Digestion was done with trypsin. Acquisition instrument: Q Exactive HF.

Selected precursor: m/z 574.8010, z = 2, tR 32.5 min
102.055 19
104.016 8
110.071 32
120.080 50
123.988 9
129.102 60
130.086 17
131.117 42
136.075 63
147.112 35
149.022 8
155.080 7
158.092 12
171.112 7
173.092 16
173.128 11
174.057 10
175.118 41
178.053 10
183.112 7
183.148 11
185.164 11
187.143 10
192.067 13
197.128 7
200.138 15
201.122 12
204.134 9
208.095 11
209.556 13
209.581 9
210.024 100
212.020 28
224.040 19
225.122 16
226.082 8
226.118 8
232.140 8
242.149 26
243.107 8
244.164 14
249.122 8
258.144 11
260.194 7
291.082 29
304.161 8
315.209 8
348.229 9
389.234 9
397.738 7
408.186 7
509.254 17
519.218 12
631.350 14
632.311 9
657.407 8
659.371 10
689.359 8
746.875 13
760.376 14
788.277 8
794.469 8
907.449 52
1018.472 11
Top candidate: LQFENQLEK - very likely
Mods: none
Formula: C51H81N13O17
Theoretical neutral mass: 1147.5873 Da
Precursor mass error: +0.1 ppm
Measured neutral mass: 1147.587 Da
Order not shown by the fragments: L1-Q2, F3-E4, L7-E8
Fragment annotation: 129.102 is y1-H2O | 907.449 is y7 | 120.080 is F immonium | 147.112 is y1 | 242.149 is b2 | 102.055 is E immonium | 130.086 is y1-NH3 | 509.254 is y8-H2O(2+) | 225.122 is b2-NH3 | 631.350 is y5 | 760.376 is b6 | 519.218 is internal QFEN | 258.144 is y2-H2O | 1018.472 is y8-NH3 | 632.311 is b5 | 389.234 is y3